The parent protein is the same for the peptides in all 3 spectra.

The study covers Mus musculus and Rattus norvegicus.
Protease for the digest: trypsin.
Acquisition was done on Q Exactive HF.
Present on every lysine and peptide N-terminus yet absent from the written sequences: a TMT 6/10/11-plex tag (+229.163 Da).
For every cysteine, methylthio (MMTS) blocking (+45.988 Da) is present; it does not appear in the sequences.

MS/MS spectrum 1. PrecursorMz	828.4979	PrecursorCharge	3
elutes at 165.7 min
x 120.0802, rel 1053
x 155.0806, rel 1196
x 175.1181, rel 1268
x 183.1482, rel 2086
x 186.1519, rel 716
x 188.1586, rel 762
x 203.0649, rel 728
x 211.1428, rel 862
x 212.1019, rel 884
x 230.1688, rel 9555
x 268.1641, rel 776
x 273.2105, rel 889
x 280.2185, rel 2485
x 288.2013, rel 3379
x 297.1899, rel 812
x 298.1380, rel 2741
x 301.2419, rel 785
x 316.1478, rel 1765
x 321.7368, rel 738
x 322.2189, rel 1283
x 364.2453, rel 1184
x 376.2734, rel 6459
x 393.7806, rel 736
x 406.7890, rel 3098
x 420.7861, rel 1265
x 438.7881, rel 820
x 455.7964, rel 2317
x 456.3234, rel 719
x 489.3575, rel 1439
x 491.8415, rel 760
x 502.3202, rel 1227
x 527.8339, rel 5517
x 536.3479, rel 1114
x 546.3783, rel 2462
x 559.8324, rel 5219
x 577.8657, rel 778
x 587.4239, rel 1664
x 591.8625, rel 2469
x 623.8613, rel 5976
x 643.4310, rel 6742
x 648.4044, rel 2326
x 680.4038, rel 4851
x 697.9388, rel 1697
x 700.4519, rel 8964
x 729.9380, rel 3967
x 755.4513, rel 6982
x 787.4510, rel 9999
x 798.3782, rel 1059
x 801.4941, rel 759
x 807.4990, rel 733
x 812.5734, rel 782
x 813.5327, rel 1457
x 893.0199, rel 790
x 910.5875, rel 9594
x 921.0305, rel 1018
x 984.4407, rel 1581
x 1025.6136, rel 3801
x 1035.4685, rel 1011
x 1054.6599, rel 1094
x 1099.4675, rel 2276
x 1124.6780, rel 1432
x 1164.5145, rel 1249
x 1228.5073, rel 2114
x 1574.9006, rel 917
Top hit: KM(ox)GLVDQLVDPLGPGIK
Confidence: firm
Explained peaks: 787.45 b10(2+) | 910.59 y7 | 230.17 intact tag | 700.45 y5 | 643.43 y4 | 376.27 y1 | 623.86 b7(2+) | 559.83 b6(2+) | 680.40 b8(2+) | 729.94 b9(2+) | 1025.61 y8 | 546.38 y3 | 455.80 y7(2+) | 183.15 internal PL-CO | 587.42 b1 | 813.53 y6 | 489.36 y2 | 1124.68 y9 | 322.22 y4(2+) | 502.32 b5(2+) | 155.08 internal GP | 1054.66 b6-CH4SO | 921.03 b13(2+) | 212.10 internal GPG | 211.14 internal PL | 268.16 internal PLG

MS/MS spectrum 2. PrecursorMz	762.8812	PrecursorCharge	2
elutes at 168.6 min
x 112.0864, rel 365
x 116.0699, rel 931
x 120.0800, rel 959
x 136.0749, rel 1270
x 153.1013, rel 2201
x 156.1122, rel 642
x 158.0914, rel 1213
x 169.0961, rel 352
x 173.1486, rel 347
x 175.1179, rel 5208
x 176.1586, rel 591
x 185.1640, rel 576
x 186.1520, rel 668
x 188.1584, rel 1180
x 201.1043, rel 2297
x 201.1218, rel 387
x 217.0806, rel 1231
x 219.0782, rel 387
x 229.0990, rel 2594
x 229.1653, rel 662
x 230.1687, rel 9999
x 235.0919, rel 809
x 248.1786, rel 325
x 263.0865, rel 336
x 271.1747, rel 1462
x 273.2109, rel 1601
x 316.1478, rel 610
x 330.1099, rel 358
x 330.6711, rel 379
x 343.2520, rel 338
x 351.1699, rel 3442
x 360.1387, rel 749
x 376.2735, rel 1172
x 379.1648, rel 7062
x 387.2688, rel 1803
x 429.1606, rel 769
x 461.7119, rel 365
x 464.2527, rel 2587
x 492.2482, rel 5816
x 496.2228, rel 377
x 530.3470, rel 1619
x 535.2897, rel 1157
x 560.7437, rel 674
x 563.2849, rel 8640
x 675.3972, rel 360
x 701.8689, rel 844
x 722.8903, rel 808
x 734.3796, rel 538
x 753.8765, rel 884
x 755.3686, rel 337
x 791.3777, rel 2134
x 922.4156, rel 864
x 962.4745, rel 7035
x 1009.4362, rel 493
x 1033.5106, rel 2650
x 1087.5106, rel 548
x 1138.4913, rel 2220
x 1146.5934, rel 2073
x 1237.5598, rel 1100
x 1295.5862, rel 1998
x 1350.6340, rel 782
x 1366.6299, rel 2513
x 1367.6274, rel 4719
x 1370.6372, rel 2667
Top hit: CLAPMMSEVIR
Confidence: firm
Explained peaks: 230.17 intact tag | 563.28 b3 | 379.16 b1 | 962.47 y8 | 492.25 b2 | 175.12 y1 | 351.17 a1 | 1033.51 y9 | 229.10 internal PM | 464.25 a2 | 201.10 internal PM-CO | 1138.49 b8 | 791.38 b5 | 1146.59 y10 | 387.27 y3 | 271.17 y2-NH3 | 217.08 internal SE | 158.09 y1-NH3 | 535.29 a3 | 1237.56 b9 | 753.88 prec-H2O(2+) | 922.42 b6 | 235.09 internal MM-CO | 1350.63 b10 | 360.14 internal PMM | 316.15 internal SEV | 734.38 y6 | 219.08 internal MS | 112.09 imm. R-NH3 | 169.10 internal AP | 263.09 internal MM

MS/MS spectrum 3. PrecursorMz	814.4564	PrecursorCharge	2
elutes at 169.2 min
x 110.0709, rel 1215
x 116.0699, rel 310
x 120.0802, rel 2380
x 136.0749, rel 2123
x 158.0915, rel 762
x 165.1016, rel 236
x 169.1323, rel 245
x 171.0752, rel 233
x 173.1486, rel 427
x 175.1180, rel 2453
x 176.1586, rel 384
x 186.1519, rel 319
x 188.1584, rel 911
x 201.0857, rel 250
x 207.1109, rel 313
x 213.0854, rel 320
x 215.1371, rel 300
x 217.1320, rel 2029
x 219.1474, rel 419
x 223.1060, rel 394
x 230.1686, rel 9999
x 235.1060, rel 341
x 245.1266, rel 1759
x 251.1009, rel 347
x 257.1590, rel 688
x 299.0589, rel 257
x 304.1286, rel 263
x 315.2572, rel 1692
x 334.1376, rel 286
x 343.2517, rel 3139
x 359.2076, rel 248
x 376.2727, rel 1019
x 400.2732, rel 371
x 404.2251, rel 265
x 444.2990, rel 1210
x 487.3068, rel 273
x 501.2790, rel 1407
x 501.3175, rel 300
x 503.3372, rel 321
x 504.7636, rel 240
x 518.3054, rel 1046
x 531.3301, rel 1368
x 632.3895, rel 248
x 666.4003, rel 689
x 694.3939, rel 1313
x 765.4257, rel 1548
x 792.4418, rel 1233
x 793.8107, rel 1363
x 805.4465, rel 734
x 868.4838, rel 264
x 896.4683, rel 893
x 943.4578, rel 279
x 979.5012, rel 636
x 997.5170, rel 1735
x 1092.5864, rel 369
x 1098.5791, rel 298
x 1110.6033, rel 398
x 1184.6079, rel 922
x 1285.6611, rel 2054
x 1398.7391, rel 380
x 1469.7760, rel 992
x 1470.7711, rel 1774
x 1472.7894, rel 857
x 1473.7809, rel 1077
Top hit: LTSYAMTIPFVR
Confidence: firm
Explained peaks: 230.17 intact tag | 343.25 b1 | 175.12 y1 | 120.08 imm. F | 136.07 imm. Y | 1285.66 y11 | 217.13 internal PF-CO | 245.13 internal PF | 997.52 b7 | 315.26 a1 | 765.43 b5 | 501.28 y4-NH3 | 531.33 b3 | 694.39 b4 | 444.30 b2 | 518.31 y4 | 1184.61 y10 | 896.47 b6 | 158.09 y1-NH3 | 805.45 prec-H2O(2+) | 666.40 a4 | 257.16 y2-NH3 | 979.50 b7-H2O | 1110.60 b8 | 223.11 internal SY-CO | 1092.59 b8-H2O | 251.10 internal SY | 235.11 internal YA | 503.34 a3 | 207.11 internal YA-CO | 215.14 internal TI | 404.23 y3-NH3 | 304.13 internal AMT

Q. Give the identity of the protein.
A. Trifunctional enzyme subunit alpha, mitochondrial (Hadha, Q64428, Rattus norvegicus).

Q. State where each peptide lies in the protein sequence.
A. KMGLVDQLVDPLGPGIK (214-230), LTSYAMTIPFVR (268-279), CLAPMMSEVIR (550-560).

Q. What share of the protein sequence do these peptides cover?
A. The protein has 763 residues and they cover 40 of them (5%).